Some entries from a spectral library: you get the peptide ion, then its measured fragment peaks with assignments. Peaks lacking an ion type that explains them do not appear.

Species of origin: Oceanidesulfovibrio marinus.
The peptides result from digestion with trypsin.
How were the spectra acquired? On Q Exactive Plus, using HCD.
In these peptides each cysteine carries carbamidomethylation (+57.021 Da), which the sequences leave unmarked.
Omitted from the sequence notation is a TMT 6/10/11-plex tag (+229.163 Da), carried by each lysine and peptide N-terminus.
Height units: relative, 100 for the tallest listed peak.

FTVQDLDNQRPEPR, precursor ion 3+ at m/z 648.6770
(101.071 4) (imm(Q))
(102.055 2) (imm(E))
(112.087 4) (imm(R-NH3))
(120.081 2) (imm(F))
(158.092 3) (y1-NH3)
(175.119 19) (y1)
(199.108 5) (internal PE-CO)
(227.102 3) (internal PE)
(229.118 2) (internal DL)
(230.170 18) (whole tag)
(244.092 2) (internal QD)
(254.162 3) (y2-H2O)
(255.145 7) (y2-NH3)
(272.171 100) (y2)
(349.243 2) (a1)
(377.238 5) (b1)
(448.738 23) (y7 2+)
(478.285 5) (b2)
(498.267 9) (y4)
(562.793 29) (y9 2+)
(577.354 8) (b3)
(637.338 3) (y5-NH3)
(642.673 4) (precursor-H2O 3+)
(643.000 6) (precursor-NH3 3+)
(705.414 3) (b4)
(723.882 5) (b10 2+)
(772.405 3) (b11 2+)
(784.398 3) (y13 2+)
(820.440 20) (b5)
(836.927 41) (b12 2+)
(1048.551 9) (b7)
Match probability: 99%